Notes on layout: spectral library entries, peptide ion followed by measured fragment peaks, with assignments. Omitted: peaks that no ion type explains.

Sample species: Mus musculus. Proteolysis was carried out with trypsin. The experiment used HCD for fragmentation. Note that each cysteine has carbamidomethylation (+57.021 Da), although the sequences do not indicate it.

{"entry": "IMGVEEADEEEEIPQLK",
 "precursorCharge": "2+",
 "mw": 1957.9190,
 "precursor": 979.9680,
 "mz_values": [147.113, 157.097, 183.149, 189.070, 211.144, 217.137, 226.118, 245.131, 259.092, 260.197, 286.141, 288.137, 302.153, 330.130, 339.203, 371.233, 417.179, 485.309, 598.393, 727.442, 856.481, 985.519, 1114.563, 1229.589, 1300.628, 1429.669, 1558.709, 1714.811],
 "intensity_values": [103, 48, 86, 41, 91, 221, 182, 176, 62, 129, 35, 51, 239, 57, 110, 34, 39, 1000, 89, 40, 42, 53, 61, 85, 99, 60, 99, 43],
 "ion": ["y1", "internal GV", "internal IP-CO", "internal MG", "internal IP", "a2", "internal PQ", "b2", "internal EE", "y2", "internal GVE", "internal MGV", "b3", "internal EEA", "internal IPQ", "y3-NH3", "internal MGVE", "y4", "y5", "y6", "y7", "y8", "y9", "y10", "y11", "y12", "y13", "y15"]}
How sure: secure